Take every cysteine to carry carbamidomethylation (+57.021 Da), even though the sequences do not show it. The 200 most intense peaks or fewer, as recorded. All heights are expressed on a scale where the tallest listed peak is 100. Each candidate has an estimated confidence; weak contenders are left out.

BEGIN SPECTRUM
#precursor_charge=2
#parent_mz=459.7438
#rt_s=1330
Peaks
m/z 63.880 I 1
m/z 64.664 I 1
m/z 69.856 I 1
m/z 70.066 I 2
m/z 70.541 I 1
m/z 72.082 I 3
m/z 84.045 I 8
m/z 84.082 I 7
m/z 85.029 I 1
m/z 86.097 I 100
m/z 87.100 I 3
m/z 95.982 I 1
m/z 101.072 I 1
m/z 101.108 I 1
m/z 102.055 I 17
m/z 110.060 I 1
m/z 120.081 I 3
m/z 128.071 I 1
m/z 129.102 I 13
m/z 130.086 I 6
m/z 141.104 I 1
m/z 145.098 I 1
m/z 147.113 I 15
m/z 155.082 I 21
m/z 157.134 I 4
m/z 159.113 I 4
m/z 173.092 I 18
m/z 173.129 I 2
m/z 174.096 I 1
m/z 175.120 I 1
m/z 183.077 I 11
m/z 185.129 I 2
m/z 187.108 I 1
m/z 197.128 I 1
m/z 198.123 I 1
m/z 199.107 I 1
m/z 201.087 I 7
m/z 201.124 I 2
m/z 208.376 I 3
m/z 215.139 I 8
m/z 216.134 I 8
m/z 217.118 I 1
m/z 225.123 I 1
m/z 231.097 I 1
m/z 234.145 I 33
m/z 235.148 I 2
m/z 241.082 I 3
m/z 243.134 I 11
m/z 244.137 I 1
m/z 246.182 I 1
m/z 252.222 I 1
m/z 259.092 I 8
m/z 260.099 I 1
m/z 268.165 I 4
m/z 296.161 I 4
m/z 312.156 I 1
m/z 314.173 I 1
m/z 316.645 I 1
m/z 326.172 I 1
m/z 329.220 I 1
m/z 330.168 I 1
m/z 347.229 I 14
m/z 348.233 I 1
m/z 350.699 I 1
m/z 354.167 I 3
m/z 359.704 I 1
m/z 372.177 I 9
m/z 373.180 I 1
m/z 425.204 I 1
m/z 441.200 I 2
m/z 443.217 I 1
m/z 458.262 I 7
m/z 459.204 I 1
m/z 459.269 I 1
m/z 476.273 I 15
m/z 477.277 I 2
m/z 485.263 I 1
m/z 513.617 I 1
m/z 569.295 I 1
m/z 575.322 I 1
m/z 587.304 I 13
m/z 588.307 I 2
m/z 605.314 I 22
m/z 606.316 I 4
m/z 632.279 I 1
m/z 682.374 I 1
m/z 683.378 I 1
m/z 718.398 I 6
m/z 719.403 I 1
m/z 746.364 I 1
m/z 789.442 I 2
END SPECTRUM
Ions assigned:
immonium E-H2O: 84.045
immonium K-NH3: 84.082
immonium L/I: 86.097
immonium L/I iso1: 87.100
immonium K: 101.108
a1: 102.055
y1-H2O: 129.102
y1-NH3: 130.086
y1: 147.113
internal AL-CO: 157.134
a2: 173.092
internal LS-CO: 173.129
a2 iso1: 174.096
b2-H2O: 183.077
internal AL: 185.129
b2: 201.087
internal LS: 201.124
internal LE-CO: 215.139
y2-H2O: 216.134
y2-NH3: 217.118
internal LE-H2O: 225.123
internal EE-CO: 231.097
y2: 234.145
y2 iso1: 235.148
internal EE-H2O: 241.082
internal LE: 243.134
internal LE iso1: 244.137
internal EE: 259.092
internal EE iso1: 260.099
b3-H2O: 296.161
internal ELS-H2O: 312.156
b3: 314.173
y3-H2O: 329.220
internal ELS: 330.168
y3: 347.229
y3 iso1: 348.233
y6-H2O(2+): 350.699
internal LEE-H2O: 354.167
y6(2+): 359.704
internal LEE: 372.177
internal LEE iso1: 373.180
b4-H2O: 425.204
b4: 443.217
y4-H2O: 458.262
y4-H2O iso1: 459.269
y4: 476.273
y4 iso1: 477.277
internal LEEL: 485.263
y5-H2O: 587.304
y5-H2O iso1: 588.307
y5: 605.314
y5 iso1: 606.316
y6: 718.398
y6 iso1: 719.403
y7: 789.442
Proposed sequence: EALEELSK - 0.99
Modified residues: none
Chemical formula: C39H67N9O16
Precursor mass error: +2.7 ppm
Backbone bonds with an ion: 7 of 7
Source protein: Tubulin polymerization promoting protein (TPPP, A0ABI7VPM0)
Neutral mass: 917.473 Da

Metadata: Derived from Felis catus. Sample conditions: material: brain tissue; health: healthy. Digestion was done with trypsin. The mass spectrometer used was Q Exactive HF, with HCD as the fragmentation method.